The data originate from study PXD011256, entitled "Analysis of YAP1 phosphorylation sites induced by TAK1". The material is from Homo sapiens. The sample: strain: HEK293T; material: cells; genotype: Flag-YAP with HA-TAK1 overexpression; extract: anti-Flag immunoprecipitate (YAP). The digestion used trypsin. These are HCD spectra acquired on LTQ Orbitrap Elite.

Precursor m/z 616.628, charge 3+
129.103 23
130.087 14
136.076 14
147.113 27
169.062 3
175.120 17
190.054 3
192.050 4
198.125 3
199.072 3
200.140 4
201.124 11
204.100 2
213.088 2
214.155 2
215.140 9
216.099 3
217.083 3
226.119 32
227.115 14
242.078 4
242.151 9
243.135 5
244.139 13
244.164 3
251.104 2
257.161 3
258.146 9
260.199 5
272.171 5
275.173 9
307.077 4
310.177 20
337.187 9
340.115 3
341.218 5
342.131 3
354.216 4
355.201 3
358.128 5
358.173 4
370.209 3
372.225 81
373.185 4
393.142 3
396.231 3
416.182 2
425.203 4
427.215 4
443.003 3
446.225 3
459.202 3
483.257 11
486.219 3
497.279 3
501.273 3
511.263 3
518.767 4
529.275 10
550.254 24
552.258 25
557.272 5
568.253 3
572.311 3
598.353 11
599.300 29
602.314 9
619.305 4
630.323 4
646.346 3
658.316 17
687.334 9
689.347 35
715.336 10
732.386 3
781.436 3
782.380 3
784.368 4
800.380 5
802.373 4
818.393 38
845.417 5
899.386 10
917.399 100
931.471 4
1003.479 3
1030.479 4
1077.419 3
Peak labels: 147.113 = y1 | 275.173 = y2 | 372.225 = y3 | 501.273 = y4 | 602.314 = y5 | 689.347 = y6 | 818.393 = y7 | 931.471 = y8 | 244.139 = b2 | 529.275 = b5 | 658.316 = b6 | 715.336 = b7 | 358.173 = b7++ | 802.373 = b8 | 917.399 = b9 | 459.202 = b9++ | 1030.479 = b10 | 129.103 = y1-H2O | 130.087 = y1-NH3 | 257.161 = y2-H2O | 258.146 = y2-NH3 | 354.216 = y3-H2O | 355.201 = y3-NH3 | 483.257 = y4-H2O | 800.380 = y7-H2O | 227.115 = b2-NH3 | 511.263 = b5-H2O | 784.368 = b8-H2O | 899.386 = b9-H2O | 630.323 = a6 | 198.125 = int PQ-CO | 199.072 = int SE-H2O | 215.140 = int IE-CO | 217.083 = int SE | 226.119 = int PQ | 243.135 = int IE
Match: SRPTSEGSDIESTEPQK, probability 0.99
Mods: none; Elemental formula: C74H122N22O33; Share of listed intensity explained: 63%; Bond coverage: 13 of 16; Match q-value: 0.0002; Observed mass: 1846.862 Da